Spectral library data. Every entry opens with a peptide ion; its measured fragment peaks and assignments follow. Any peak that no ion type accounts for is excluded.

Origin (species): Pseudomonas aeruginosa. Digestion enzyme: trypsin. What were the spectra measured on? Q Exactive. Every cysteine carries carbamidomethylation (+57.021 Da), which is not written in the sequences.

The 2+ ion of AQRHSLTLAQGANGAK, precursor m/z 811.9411
129.103	3	y1-H2O
147.113	2	y1
275.172	4	y3
356.205	3	b3
372.189	2	y4-NH3
389.215	4	y4
493.263	1	b4
517.273	5	y6
582.320	1	b11++
628.305	1	y7-NH3
645.333	1	y7
693.378	2	b6
694.857	1	b14-NH3++
716.373	5	y8
879.518	1	a8
907.512	6	b8
930.497	1	y10
950.554	1	a9
978.547	4	b9
1106.607	7	b10
1206.677	3	a12
1234.669	4	b12
1267.680	3	y13
1348.713	3	b13
1405.730	10	b14
1476.765	2	b15
1622.875	100	parent
Confidence: 0.99

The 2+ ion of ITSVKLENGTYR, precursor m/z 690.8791
112.087	3	imm(R-NH3)
136.076	19	imm(Y)
158.093	5	y1-NH3
175.119	6	y1
187.144	25	a2
197.129	15	b2-H2O
215.139	26	b2
284.160	43	b3-H2O
610.295	26	y5
642.419	6	b6
739.337	38	y6
852.422	64	y7
980.516	100	y8
1166.616	55	y10
1267.663	44	y11
1380.746	40	parent
Confidence: 0.99

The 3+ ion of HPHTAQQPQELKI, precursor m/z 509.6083
110.072	100	imm(H)
132.102	7	y1
226.119	40	int(QP)
235.119	66	b2
239.114	19	int(HT)
240.098	11	int(QE-H2O)
242.187	14	y2-H2O
243.171	7	y2-NH3
258.109	15	int(QE)
260.197	24	y2
272.636	10	b5++
310.152	9	int(HTA)
337.150	4	int(PQE-H2O)
354.167	45	b3-H2O
355.161	62	int(PQE)
355.709	4	y6-NH3++
371.192	4	int(QEL)
372.177	7	b3
373.282	4	y3
392.182	9	b7-NH3++
438.210	17	int(HTAQ)
449.221	5	b8++
455.214	25	b4-H2O
468.247	38	int(PQEL)
473.224	24	b4
502.324	4	y4
526.253	30	b5-H2O
544.263	13	b5
596.342	9	int(PQELK)
644.328	21	a6
654.313	40	b6-H2O
672.322	74	b6
689.349	31	b12-H2O++
727.435	83	y6
800.381	43	b7
838.467	4	y7-NH3
Confidence: 0.99

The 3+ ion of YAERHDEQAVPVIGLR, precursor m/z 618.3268
136.076	9	imm(Y)
143.118	1	int(AV-CO)
158.093	2	y1-NH3
169.134	8	int(VP-CO)
171.113	1	int(AV)
175.119	6	y1
197.129	7	int(VP)
207.113	6	a2
235.108	3	b2
328.198	2	y3-NH3
345.225	4	y3
367.234	2	int(AVPV)
441.282	3	y4-NH3
458.309	13	y4
506.713	1	b8-NH3++
520.254	2	b4
538.235	3	int(ERHD)
557.378	6	y5
637.405	2	y6-NH3
654.431	100	y6
657.312	1	b5
753.499	7	y7
772.337	23	b6
824.536	7	y8
873.386	2	a7
901.384	25	b7
1001.446	9	a8
1011.432	7	b8-H2O
1029.444	83	b8
1072.482	12	a9
1100.477	58	b9
1171.552	8	a10
1199.547	6	b10
1618.863	2	y14
Confidence: 0.99